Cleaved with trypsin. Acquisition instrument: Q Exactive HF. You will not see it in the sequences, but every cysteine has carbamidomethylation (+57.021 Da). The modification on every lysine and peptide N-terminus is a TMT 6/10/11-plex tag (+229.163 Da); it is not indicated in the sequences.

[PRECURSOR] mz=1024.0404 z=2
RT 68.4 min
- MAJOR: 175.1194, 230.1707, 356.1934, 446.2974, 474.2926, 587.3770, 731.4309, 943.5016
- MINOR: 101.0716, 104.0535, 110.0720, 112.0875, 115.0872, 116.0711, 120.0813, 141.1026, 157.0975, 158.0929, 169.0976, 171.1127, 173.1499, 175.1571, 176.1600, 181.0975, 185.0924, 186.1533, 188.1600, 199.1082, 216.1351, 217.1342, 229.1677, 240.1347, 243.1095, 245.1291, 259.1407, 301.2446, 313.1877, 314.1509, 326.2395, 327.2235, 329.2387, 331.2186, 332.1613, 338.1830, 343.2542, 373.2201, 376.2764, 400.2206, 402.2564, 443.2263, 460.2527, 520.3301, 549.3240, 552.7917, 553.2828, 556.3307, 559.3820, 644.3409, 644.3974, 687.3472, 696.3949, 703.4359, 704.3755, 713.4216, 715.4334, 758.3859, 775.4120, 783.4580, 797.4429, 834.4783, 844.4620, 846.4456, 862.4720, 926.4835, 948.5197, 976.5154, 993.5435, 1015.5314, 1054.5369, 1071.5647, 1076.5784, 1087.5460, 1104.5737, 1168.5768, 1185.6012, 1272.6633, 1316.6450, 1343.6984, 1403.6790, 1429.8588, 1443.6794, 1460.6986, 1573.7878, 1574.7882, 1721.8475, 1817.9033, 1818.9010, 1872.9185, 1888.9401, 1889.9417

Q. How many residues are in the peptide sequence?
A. Its length is 17 residues.

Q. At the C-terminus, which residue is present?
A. Arginine (R)

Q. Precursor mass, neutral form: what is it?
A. M = (m/z − 1.00728) × 2 = 2046.066 Da.

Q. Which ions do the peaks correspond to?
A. 175.1194 = y1 +R, 373.2201 = y3 +PT, 460.2527 = y4 +S, 704.3755 = y6 +PF, 775.4120 = y7 +A, 846.4456 = y8 +A, 943.5016 = y9 +P, 1071.5647 = y10 +Q, 1185.6012 = y11 +N, 1316.6450 = y12 +M, 1403.6790 = y13 +S, 1460.6986 = y14 +G, 1573.7878 = y15 +L, 327.2235 = b1 +P, 474.2926 = b2 +F, 587.3770 = b3 +L, 644.3974 = b4 +G, 731.4309 = b5 +S, 862.4720 = b6 +M, 976.5154 = b7 +N, 1104.5737 = b8 +Q, 1272.6633 = b10 +PA, 1343.6984 = b11 +A, 158.0929 = y1-NH3, 259.1407 = y2-NH3, 356.1934 = y3-NH3, 443.2263 = y4-NH3, 687.3472 = y6-NH3, 758.3859 = y7-NH3, 926.4835 = y9-NH3, 1054.5369 = y10-NH3, 1168.5768 = y11-NH3, 1443.6794 = y14-NH3, 713.4216 = b5-H2O, 844.4620 = b6-H2O, 1087.5460 = b8-NH3, 446.2974 = a2, 559.3820 = a3, 703.4359 = a5, 834.4783 = a6, 948.5197 = a7, 1076.5784 = a8, 1015.5314 = precursor-NH3++, 141.1026 = internal PA-CO, 157.0975 = internal SP-CO, 169.0976 = internal PA, 171.1127 = internal LG, 181.0975 = internal PT-H2O, 185.0924 = internal SP, 199.1082 = internal PT, 217.1342 = internal PF-CO, 240.1347 = internal PAA, 243.1095 = internal NQ, 245.1291 = internal PF, 314.1509 = internal PFS-H2O, 332.1613 = internal PFS, 101.0716 = imm Q, 104.0535 = imm M, 112.0875 = imm R-NH3, 120.0813 = imm F, 230.1707 = whole tag, 1574.7882 = y15 13C

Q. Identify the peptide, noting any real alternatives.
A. {"PFLGSMNQPAAPFSPTR": "99%"}

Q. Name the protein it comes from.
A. Synaptopodin-2 (Synpo2, Q91YE8), residues 583 to 599.

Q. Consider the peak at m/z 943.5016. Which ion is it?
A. m/z: 943.5016 | Ion: y9 | Description: the last 9 residues (PAAPFSPTR), charge 1+

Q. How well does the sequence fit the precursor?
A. The computed m/z is 1024.0353; the error is therefore +5.0 ppm.